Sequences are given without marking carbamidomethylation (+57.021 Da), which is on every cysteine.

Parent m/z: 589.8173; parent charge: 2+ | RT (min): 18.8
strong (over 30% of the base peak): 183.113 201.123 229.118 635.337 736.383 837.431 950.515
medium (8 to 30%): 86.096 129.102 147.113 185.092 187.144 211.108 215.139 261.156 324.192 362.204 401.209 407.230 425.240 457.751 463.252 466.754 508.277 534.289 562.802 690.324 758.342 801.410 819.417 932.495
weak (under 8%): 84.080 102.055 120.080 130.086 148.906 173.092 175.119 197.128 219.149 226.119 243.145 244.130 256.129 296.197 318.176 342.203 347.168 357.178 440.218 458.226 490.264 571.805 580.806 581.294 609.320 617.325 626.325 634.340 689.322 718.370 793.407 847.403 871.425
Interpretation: EVLTTTATTNK
Confidence: confident
Other contenders: n/a
Modified residues: none
Chemical formula: C49H87N13O20
Bonds covered: 9 of 10
Order not shown by the fragments: E1-V2
Peak labels:
ion	m/z
a2	201.12
y8	837.43
y7	736.38
y9	950.52
y6	635.34
b2	229.12
y5	534.29
y1-H2O	129.10
y4	463.25
imm. L/I	86.10
b2-H2O	211.11
y3	362.20
b4-H2O	425.24
y2	261.16
b3-H2O	324.19
int LT	215.14
y1	147.11
int LT-CO	187.14
y8-H2O	819.42
y9-H2O++	466.75
imm. K-NH3	84.08
b3	342.20
y7-H2O	718.37
int LT-H2O	197.13
y2-H2O	243.15
a1	102.06
y1-NH3	130.09
int TA	173.09
precursor-H2O++	580.81
y6-H2O	617.33
y2-NH3	244.13

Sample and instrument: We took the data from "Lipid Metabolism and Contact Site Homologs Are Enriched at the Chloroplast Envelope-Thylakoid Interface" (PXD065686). The sample is from Lathyrus oleraceus. The sample was digested using trypsin. The spectra were recorded on Orbitrap Eclipse.